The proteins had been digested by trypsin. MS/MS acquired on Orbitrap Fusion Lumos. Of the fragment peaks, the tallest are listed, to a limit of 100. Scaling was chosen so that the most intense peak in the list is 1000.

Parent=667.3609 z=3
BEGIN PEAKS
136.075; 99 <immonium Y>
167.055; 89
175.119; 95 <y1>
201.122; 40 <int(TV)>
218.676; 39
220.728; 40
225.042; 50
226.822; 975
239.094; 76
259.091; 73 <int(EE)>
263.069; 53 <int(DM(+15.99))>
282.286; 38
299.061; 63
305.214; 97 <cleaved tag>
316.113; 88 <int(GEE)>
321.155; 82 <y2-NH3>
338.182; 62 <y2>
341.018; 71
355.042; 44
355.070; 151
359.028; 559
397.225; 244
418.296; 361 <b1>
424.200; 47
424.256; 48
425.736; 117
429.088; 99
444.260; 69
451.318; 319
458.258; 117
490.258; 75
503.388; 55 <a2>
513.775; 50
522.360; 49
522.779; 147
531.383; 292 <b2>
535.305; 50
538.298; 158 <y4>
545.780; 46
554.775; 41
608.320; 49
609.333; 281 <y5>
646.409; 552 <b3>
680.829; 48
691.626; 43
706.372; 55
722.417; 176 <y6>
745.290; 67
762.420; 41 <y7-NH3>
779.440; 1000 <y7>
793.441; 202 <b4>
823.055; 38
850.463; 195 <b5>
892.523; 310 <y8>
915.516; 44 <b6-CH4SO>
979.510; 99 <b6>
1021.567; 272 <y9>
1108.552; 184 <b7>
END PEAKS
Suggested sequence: (+304.21)-LIDM(+15.99)GEEIGLATVYR (99%)
Mods: a TMTpro tag on the N-terminus and oxidation on M4
Formula: C82[13C]7H147N19[15N]2O28S
Calculated monoisotopic mass: 1999.0621 Da
Explained intensity: 55%
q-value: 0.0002
Precursor neutral mass: 1999.061 Da
Order taken from the database: T12-V13